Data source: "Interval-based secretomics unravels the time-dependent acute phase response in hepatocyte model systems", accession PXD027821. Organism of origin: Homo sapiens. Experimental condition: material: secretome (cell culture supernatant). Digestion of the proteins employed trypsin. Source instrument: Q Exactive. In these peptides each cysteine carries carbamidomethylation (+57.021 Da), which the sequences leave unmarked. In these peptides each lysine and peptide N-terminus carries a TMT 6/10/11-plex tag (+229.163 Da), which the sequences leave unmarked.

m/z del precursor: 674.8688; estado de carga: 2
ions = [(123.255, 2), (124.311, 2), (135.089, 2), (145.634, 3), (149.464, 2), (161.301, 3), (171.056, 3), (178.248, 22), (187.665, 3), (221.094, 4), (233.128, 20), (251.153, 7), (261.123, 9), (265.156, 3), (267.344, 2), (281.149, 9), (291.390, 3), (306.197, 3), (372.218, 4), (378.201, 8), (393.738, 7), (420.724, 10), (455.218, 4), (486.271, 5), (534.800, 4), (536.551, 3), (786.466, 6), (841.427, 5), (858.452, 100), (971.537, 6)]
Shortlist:
1. RDIEDIPYV 95%
Chemical formula: C58[13C]4H98N13[15N]O19; Theoretical neutral mass: 1347.7237 Da; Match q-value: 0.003; From protein: Transcription elongation factor A protein-like 4 (TCEAL4, Q96EI5); Protein positions: 207-215; Taxon: Homo sapiens; Observed mass: 1347.723 Da; Order taken from the database: R1-E4, Y8-V9
Ions assigned:
281.15 → y2
378.20 → y3
372.22 → b4 2+
858.45 → b5
971.54 → b6
486.27 → b6 2+
534.80 → b7 2+
841.43 → b5-NH3
420.72 → b5-H2O 2+
233.13 → PY-CO internal
261.12 → PY internal